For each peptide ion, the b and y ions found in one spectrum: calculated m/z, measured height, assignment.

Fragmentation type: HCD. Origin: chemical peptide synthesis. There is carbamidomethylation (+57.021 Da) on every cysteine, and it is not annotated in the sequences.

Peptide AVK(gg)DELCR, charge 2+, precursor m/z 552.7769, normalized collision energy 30
m/z = 171.1128; h = 200; ion = b2
m/z = 175.1190; h = 140; ion = y1
m/z = 335.1496; h = 130; ion = y2
m/z = 413.2507; h = 220; ion = b3
m/z = 448.2337; h = 150; ion = y3
m/z = 467.7242; h = 869; ion = y6^2
m/z = 517.2584; h = 280; ion = y7^2
m/z = 528.2776; h = 20; ion = b4
m/z = 577.2762; h = 270; ion = y4
m/z = 657.3203; h = 10; ion = b5
m/z = 692.3032; h = 999; ion = y5
m/z = 770.4043; h = 20; ion = b6
m/z = 934.4411; h = 799; ion = y6

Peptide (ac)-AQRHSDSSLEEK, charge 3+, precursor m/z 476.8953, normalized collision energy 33
m/z = 147.1128; h = 739; ion = y1
m/z = 242.1135; h = 60; ion = b2
m/z = 268.1404; h = 519; ion = b4^2
m/z = 276.1554; h = 569; ion = y2
m/z = 311.6564; h = 270; ion = b5^2
m/z = 369.1699; h = 999; ion = b6^2
m/z = 398.2146; h = 529; ion = b3
m/z = 405.1980; h = 150; ion = y3
m/z = 412.6859; h = 539; ion = b7^2
m/z = 447.7062; h = 709; ion = y8^2
m/z = 456.2019; h = 869; ion = b8^2
m/z = 512.7440; h = 200; ion = b9^2
m/z = 516.2357; h = 30; ion = y9^2
m/z = 518.2820; h = 140; ion = y4
m/z = 535.2736; h = 370; ion = b4
m/z = 577.2653; h = 370; ion = b10^2
m/z = 594.2862; h = 120; ion = y10^2
m/z = 605.3141; h = 180; ion = y5
m/z = 622.3056; h = 70; ion = b5
m/z = 641.7866; h = 50; ion = b11^2
m/z = 658.3155; h = 170; ion = y11^2
m/z = 692.3461; h = 330; ion = y6
m/z = 737.3325; h = 220; ion = b6
m/z = 807.3730; h = 160; ion = y7
m/z = 824.3646; h = 80; ion = b7
m/z = 894.4051; h = 240; ion = y8
m/z = 911.3966; h = 230; ion = b8
m/z = 1024.4806; h = 100; ion = b9
m/z = 1153.5232; h = 40; ion = b10

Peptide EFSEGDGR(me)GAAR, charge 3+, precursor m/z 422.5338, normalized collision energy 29
m/z = 175.1190; h = 60; ion = y1
m/z = 277.1183; h = 20; ion = b2
m/z = 301.1801; h = 569; ion = y6^2
m/z = 358.6935; h = 50; ion = y7^2
m/z = 374.2146; h = 60; ion = y4
m/z = 387.2043; h = 789; ion = y8^2
m/z = 451.7256; h = 370; ion = y9^2
m/z = 495.2416; h = 999; ion = y10^2
m/z = 568.7758; h = 80; ion = y11^2

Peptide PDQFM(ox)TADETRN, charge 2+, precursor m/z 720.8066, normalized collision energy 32
m/z = 133.0608; h = 60; ion = y1
m/z = 213.0870; h = 509; ion = b2
m/z = 289.1619; h = 70; ion = y2
m/z = 341.1456; h = 999; ion = b3
m/z = 390.2096; h = 350; ion = y3
m/z = 477.2033; h = 20; ion = y8^2
m/z = 488.2140; h = 200; ion = b4
m/z = 519.2521; h = 310; ion = y4
m/z = 550.7375; h = 30; ion = y9^2
m/z = 614.7668; h = 30; ion = y10^2
m/z = 634.2791; h = 330; ion = y5
m/z = 635.2494; h = 100; ion = b5
m/z = 654.7799; h = 80; ion = b11^2
m/z = 672.2803; h = 30; ion = y11^2
m/z = 705.3162; h = 390; ion = y6
m/z = 736.2971; h = 20; ion = b6
m/z = 806.3639; h = 609; ion = y7
m/z = 922.3611; h = 40; ion = b8
m/z = 953.3993; h = 340; ion = y8
m/z = 1051.4037; h = 20; ion = b9
m/z = 1100.4677; h = 260; ion = y9
m/z = 1228.5262; h = 70; ion = y10
m/z = 1343.5532; h = 110; ion = y11

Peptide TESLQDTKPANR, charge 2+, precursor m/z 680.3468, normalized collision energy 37
m/z = 175.1190; h = 120; ion = y1
m/z = 231.0975; h = 559; ion = b2
m/z = 289.1619; h = 40; ion = y2
m/z = 318.1296; h = 390; ion = b3
m/z = 343.7008; h = 20; ion = y6^2
m/z = 360.1990; h = 50; ion = y3
m/z = 401.2143; h = 20; ion = y7^2
m/z = 431.2137; h = 30; ion = b4
m/z = 457.2518; h = 999; ion = y4
m/z = 465.2436; h = 70; ion = y8^2
m/z = 521.7856; h = 60; ion = y9^2
m/z = 565.3016; h = 140; ion = y10^2
m/z = 585.3467; h = 230; ion = y5
m/z = 629.8229; h = 30; ion = y11^2
m/z = 674.2991; h = 10; ion = b6
m/z = 686.3944; h = 599; ion = y6
m/z = 801.4213; h = 579; ion = y7
m/z = 929.4799; h = 490; ion = y8
m/z = 1042.5640; h = 110; ion = y9
m/z = 1129.5961; h = 250; ion = y10

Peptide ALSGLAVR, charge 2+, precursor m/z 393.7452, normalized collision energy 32
m/z = 175.1190; h = 110; ion = y1
m/z = 185.1284; h = 120; ion = b2
m/z = 274.1874; h = 30; ion = y2
m/z = 329.1819; h = 80; ion = b4
m/z = 345.2245; h = 110; ion = y3
m/z = 458.3085; h = 50; ion = y4
m/z = 515.3300; h = 190; ion = y5
m/z = 602.3621; h = 999; ion = y6
m/z = 715.4461; h = 30; ion = y7

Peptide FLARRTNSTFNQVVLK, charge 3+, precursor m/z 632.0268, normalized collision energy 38
m/z = 147.1128; h = 380; ion = y1
m/z = 260.1969; h = 200; ion = y2
m/z = 261.1598; h = 40; ion = b2
m/z = 359.2653; h = 40; ion = y3
m/z = 430.2485; h = 10; ion = b7^2
m/z = 473.7645; h = 20; ion = b8^2
m/z = 524.2883; h = 180; ion = b9^2
m/z = 597.8226; h = 290; ion = b10^2
m/z = 654.8440; h = 619; ion = b11^2
m/z = 718.8733; h = 999; ion = b12^2
m/z = 768.4075; h = 360; ion = b13^2
m/z = 817.9417; h = 140; ion = b14^2
m/z = 874.4838; h = 20; ion = b15^2

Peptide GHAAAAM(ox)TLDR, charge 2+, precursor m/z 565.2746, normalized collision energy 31
m/z = 175.1190; h = 110; ion = y1
m/z = 195.0876; h = 999; ion = b2
m/z = 266.1248; h = 509; ion = b3
m/z = 290.1459; h = 20; ion = y2
m/z = 337.1619; h = 170; ion = b4
m/z = 408.1990; h = 130; ion = b5
m/z = 479.2361; h = 50; ion = b6
m/z = 504.2776; h = 30; ion = y4
m/z = 536.7639; h = 100; ion = y10^2
m/z = 651.3130; h = 50; ion = y5
m/z = 722.3502; h = 130; ion = y6
m/z = 793.3873; h = 210; ion = y7
m/z = 864.4244; h = 420; ion = y8
m/z = 935.4615; h = 559; ion = y9

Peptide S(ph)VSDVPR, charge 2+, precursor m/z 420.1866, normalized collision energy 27
m/z = 175.1190; h = 90; ion = y1
m/z = 267.0740; h = 60; ion = b2
m/z = 272.1717; h = 669; ion = y2
m/z = 287.1532; h = 20; ion = y5^2
m/z = 354.1061; h = 20; ion = b3
m/z = 371.2401; h = 430; ion = y3
m/z = 469.1330; h = 10; ion = b4
m/z = 486.2671; h = 240; ion = y4
m/z = 573.2991; h = 999; ion = y5
m/z = 672.3675; h = 30; ion = y6

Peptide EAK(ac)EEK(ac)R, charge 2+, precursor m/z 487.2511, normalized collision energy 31
m/z = 175.1190; h = 200; ion = y1
m/z = 345.2245; h = 340; ion = y2
m/z = 371.1925; h = 70; ion = b3
m/z = 387.2112; h = 380; ion = y5^2
m/z = 422.7298; h = 50; ion = y6^2
m/z = 474.2671; h = 519; ion = y3
m/z = 603.3097; h = 999; ion = y4
m/z = 773.4152; h = 270; ion = y5
m/z = 844.4523; h = 40; ion = y6

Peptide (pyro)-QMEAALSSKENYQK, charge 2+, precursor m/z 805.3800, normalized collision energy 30
m/z = 147.1128; h = 150; ion = y1
m/z = 243.0798; h = 130; ion = b2
m/z = 275.1714; h = 80; ion = y2
m/z = 372.1224; h = 549; ion = b3
m/z = 438.2347; h = 60; ion = y3
m/z = 443.1595; h = 999; ion = b4
m/z = 448.7273; h = 10; ion = y7^2
m/z = 492.2433; h = 50; ion = y8^2
m/z = 514.1966; h = 659; ion = b5
m/z = 548.7853; h = 140; ion = y9^2
m/z = 552.2776; h = 100; ion = y4
m/z = 584.3038; h = 130; ion = y10^2
m/z = 619.8224; h = 140; ion = y11^2
m/z = 627.2807; h = 90; ion = b6
m/z = 668.2979; h = 20; ion = b12^2
m/z = 681.3203; h = 110; ion = y5
m/z = 684.3437; h = 40; ion = y12^2
m/z = 714.3127; h = 40; ion = b7
m/z = 809.4152; h = 90; ion = y6
m/z = 896.4472; h = 210; ion = y7
m/z = 983.4792; h = 589; ion = y8
m/z = 1058.4823; h = 40; ion = b10
m/z = 1096.5634; h = 280; ion = y9
m/z = 1167.6005; h = 140; ion = y10
m/z = 1172.5253; h = 70; ion = b11
m/z = 1238.6376; h = 40; ion = y11
m/z = 1335.5885; h = 30; ion = b12
m/z = 1463.6471; h = 20; ion = b13